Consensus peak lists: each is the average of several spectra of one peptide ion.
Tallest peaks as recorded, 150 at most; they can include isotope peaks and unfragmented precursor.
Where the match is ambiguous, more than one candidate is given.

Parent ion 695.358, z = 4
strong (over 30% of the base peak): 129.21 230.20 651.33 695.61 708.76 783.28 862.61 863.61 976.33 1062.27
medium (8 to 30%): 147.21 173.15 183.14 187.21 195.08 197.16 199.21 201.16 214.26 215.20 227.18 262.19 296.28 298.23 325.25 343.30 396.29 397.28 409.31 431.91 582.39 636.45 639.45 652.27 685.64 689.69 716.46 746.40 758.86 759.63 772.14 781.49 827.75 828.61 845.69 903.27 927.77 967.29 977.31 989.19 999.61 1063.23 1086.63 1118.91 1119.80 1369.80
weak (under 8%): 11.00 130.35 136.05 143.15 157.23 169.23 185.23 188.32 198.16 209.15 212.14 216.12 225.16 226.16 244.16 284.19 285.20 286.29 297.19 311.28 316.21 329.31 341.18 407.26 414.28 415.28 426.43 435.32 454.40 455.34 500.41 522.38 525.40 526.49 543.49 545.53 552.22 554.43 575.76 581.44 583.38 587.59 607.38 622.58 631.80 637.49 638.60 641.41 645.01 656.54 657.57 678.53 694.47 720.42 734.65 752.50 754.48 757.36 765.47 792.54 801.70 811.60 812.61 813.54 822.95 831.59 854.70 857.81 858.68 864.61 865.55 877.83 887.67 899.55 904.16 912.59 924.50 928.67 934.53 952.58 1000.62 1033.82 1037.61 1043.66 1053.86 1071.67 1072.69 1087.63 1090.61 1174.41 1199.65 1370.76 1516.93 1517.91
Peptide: VTLTQIGDPEAHFGLLSHPENLFDK - confident
Backbone bonds with an ion: 20 of 24
Fragment assignments: {"129.21": "y1-H2O", "147.21": "y1", "173.15": "a2", "183.14": "b2-H2O", "201.16": "b2", "244.16": "y2-H2O", "262.19": "y2", "296.28": "b3-H2O", "397.28": "b4-H2O", "409.31": "y3", "415.28": "b4", "431.91": "y7²⁺", "522.38": "y4", "525.40": "b5-H2O", "543.49": "b5", "636.45": "y5", "639.45": "b6-NH3", "651.33": "y17³⁺", "656.54": "b6", "685.64": "y12²⁺", "689.69": "y18³⁺", "708.76": "y19³⁺", "746.40": "y20³⁺", "758.86": "y13²⁺", "765.47": "y6", "781.49": "b15-H2O²⁺", "827.75": "y14²⁺", "862.61": "y7", "863.61": "y7 isotope", "927.77": "y16²⁺", "967.29": "y17-H2O²⁺", "976.33": "y17²⁺", "999.61": "y8", "1000.62": "y8 isotope", "1033.82": "y18²⁺", "1037.61": "b10-NH3", "1062.27": "y19²⁺", "1086.63": "y9", "1087.63": "y9 isotope", "1118.91": "y20²⁺", "1199.65": "y10", "1369.80": "y12", "1370.76": "y12 isotope", "1516.93": "y13", "1517.91": "y13 isotope"}

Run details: Derived from Zea mays. Precursor fragmentation: HCD. Fragment m/z values are accurate only to about 0.5.